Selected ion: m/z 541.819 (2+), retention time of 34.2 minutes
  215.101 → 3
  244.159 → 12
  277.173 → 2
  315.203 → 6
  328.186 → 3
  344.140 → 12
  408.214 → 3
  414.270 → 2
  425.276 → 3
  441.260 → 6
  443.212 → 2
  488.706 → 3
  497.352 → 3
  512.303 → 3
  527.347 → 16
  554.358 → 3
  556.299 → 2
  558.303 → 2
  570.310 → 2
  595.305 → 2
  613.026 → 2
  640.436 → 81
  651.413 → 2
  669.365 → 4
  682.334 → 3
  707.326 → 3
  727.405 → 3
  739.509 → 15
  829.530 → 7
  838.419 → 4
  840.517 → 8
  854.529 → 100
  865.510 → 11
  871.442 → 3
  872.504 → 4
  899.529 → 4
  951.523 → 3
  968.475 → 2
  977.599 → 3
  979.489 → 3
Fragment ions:
854.529  y8+
640.436  y6+
527.347  y5+
739.509  y7+
344.140  b3+
315.203  y3+
328.186  int(IDV)
215.101  int(DV)
556.299  b5+
443.212  b4+
414.270  y4+
Leading candidate: DIDVILVAPK, 99%
PTMs: none; Formula: C50H87N11O15; Intensity explained: 68%; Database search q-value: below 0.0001; Organism: Periconia digitata; Precursor neutral mass: 1081.623 Da; Order taken from the database: D1-I2, A8-K10

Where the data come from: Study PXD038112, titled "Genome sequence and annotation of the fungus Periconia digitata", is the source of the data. Source species: Periconia digitata. Experimental condition: strain: Y3 (CNCM I-4278); material: mycelium. Proteins were digested with trypsin. What were the spectra measured on? timsTOF Pro.